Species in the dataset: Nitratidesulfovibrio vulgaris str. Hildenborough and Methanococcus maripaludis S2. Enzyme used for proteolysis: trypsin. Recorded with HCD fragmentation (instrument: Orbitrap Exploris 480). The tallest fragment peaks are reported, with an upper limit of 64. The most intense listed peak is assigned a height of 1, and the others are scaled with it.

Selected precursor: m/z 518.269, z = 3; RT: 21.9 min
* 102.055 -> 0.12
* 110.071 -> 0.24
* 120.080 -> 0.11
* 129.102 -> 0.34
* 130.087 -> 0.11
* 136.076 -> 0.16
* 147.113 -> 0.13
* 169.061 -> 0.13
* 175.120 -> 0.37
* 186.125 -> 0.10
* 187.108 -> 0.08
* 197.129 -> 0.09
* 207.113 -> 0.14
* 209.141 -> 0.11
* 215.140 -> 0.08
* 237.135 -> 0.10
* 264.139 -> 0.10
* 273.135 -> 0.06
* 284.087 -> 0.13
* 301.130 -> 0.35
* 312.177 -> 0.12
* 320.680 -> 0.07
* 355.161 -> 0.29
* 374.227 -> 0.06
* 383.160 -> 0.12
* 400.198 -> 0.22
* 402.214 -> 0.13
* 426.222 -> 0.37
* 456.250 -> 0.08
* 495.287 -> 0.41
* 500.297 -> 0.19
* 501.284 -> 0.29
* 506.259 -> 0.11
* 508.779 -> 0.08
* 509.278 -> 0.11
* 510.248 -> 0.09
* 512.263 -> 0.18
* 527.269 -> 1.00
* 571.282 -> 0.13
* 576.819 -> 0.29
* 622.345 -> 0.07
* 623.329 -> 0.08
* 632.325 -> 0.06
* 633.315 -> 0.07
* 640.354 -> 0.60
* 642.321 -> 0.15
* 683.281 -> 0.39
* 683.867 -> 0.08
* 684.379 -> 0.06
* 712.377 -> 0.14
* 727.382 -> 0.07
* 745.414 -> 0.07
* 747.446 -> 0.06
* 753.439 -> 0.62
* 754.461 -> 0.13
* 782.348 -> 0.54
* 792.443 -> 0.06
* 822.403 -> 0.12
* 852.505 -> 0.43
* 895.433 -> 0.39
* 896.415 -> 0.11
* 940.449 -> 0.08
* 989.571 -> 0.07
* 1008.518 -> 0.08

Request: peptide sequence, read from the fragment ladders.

The precursor is at m/z 518.269, its charge is 3+, and its neutral mass is 1551.785 Da.

From a start of water plus a proton (19.018), the y ions read from the C-terminal end:
y1 175.120: +156.102 = R
y2 312.177: +137.057 = H
y3 426.222: +114.045 = N
y4 527.269: +101.047 = T
y5 640.354: +113.085 = L/I
y6 753.439: +113.085 = L/I
y7 852.505: +99.066 = V
y8 989.571: +137.066 = H
Remaining mass between the last y ion and MH+: 563.22 = an unread stretch

Combined: <gap 563.22>HVLLTNHR. These steps give only the mass of each gap. L is written for L/I.

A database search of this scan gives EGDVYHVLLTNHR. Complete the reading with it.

- EGDVY: calculated 563.223, observed 563.22
The whole peptide comes to 1551.779 Da, against 1551.785 measured.

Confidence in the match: 0.99
Matched peaks: y1 +R = 175.120, y2 +H = 312.177, y3 +N = 426.222, y4 +T = 527.269, y4++ = 264.139, y5 +L = 640.354, y5++ = 320.680, y6 +L = 753.439, y7 +V = 852.505, y8 +H = 989.571, y8++ = 495.287, y9++ +Y = 576.819, y11++ +DV = 683.867, y11+++ = 456.250, y12++ +G = 712.377, y4-NH3 = 510.248, y5-H2O = 622.345, y5-NH3 = 623.329, b2-H2O = 169.061, b3-H2O = 284.087, b4-H2O = 383.160, b6-H2O = 683.281, b7-H2O = 782.348, b8-H2O = 895.433, b9-H2O = 1008.518, a1 = 102.055, prec-H2O+++ = 512.263, internal LT-H2O = 197.129, internal HV-CO = 209.141, internal LT = 215.140, internal HV = 237.135, internal YH-CO = 273.135, internal YH = 301.130, internal VYH = 400.198, H immonium = 110.071, Y immonium = 136.076